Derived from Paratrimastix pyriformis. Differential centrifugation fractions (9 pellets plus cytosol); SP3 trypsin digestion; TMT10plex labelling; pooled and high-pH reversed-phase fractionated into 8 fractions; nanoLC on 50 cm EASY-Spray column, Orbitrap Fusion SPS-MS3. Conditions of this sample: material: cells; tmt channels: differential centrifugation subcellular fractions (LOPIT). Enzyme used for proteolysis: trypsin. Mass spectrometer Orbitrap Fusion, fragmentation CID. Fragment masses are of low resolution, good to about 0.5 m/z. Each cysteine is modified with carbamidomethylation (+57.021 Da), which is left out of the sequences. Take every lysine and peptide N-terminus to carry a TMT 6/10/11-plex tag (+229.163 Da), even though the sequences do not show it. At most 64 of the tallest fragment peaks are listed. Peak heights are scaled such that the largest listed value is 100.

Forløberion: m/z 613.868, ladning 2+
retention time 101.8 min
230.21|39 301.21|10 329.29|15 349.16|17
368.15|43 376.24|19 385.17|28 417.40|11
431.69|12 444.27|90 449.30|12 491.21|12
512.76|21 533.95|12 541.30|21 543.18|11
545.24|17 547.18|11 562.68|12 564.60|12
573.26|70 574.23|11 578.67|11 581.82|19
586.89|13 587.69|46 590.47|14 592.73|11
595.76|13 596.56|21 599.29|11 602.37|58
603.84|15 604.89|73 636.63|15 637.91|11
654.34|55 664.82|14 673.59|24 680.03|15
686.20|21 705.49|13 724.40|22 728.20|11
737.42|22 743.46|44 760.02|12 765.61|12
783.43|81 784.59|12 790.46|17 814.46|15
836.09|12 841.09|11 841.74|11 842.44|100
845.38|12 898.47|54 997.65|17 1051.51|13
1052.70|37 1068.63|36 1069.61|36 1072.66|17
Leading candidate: VDELGVPLR (almost certain, 99%)
PTMs: only the fixed ones | Share of listed intensity explained: 49% | Precursor neutral mass: 1225.721 Da | Order taken from the database: P7-L8
Annotation:
230.21|39(?) 301.21|10(a1) 329.29|15(b1) 349.16|17(?)
368.15|43(y3-NH3) 376.24|19(?) 385.17|28(y3) 417.40|11(?)
431.69|12(?) 444.27|90(b2) 449.30|12(?) 491.21|12(?)
512.76|21(?) 533.95|12(?) 541.30|21(y5) 543.18|11(?)
545.24|17(a3) 547.18|11(?) 562.68|12(?) 564.60|12(?)
573.26|70(b3) 574.23|11(b3 M+1) 578.67|11(?) 581.82|19(?)
586.89|13(?) 587.69|46(?) 590.47|14(?) 592.73|11(?)
595.76|13(?) 596.56|21(?) 599.29|11(?) 602.37|58(?)
603.84|15(?) 604.89|73(p-H2O^2) 636.63|15(?) 637.91|11(?)
654.34|55(y6) 664.82|14(?) 673.59|24(?) 680.03|15(?)
686.20|21(?) 705.49|13(?) 724.40|22(?) 728.20|11(?)
737.42|22(?) 743.46|44(b5) 760.02|12(?) 765.61|12(?)
783.43|81(y7) 784.59|12(y7 M+1) 790.46|17(?) 814.46|15(a6)
836.09|12(?) 841.09|11(?) 841.74|11(?) 842.44|100(b6)
845.38|12(?) 898.47|54(y8) 997.65|17(?) 1051.51|13(?)
1052.70|37(b8) 1068.63|36(?) 1069.61|36(?) 1072.66|17(?)